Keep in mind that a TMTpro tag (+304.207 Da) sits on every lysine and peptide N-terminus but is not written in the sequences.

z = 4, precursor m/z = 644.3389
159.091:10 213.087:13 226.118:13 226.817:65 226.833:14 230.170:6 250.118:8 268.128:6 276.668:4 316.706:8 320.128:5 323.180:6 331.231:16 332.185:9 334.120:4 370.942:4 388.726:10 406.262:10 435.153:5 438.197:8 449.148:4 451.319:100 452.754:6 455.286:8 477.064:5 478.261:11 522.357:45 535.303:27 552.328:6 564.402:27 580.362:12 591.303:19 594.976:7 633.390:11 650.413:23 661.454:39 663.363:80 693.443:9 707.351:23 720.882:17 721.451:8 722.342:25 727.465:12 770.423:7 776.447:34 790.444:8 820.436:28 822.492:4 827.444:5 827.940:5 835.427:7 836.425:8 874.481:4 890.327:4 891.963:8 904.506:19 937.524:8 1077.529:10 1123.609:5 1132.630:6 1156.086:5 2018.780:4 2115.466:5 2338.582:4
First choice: TEQLQLDTAM(+15.99)WDTAQAK [very high, 99%]
Modifications: oxidation on M10; Elemental formula: C99[13C]14H182N24[15N]4O37S; Theoretical neutral mass: 2573.3292 Da; Share of listed intensity explained: 43%; Bonds covered: 12 of 16; Measured neutral mass: 2573.326 Da
Interpreted peaks: 159.091 Imm-W, 320.128 internal TAM(+15.99), 334.120 internal M(+15.99)W, 406.262 b1, 435.153 internal DTAM(+15.99), 449.148 internal M(+15.99)WD, 451.319 y1, 522.357 y2, 535.303 b2, 633.390 y3-NH3, 650.413 y3, 663.363 b3, 721.451 y4, 776.447 b4, 822.492 y5, 904.506 b5, 937.524 y6, 1123.609 y7
Probably mixed in: NGDMLNQPSTPQPDIPLK (4+), giving 564.402 y2, 591.303 b3, 661.454 y3, 722.342 b4, 835.427 b5, 1077.529 b7

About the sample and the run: The proteins were cleaved with trypsin. The data come from Orbitrap Fusion Lumos.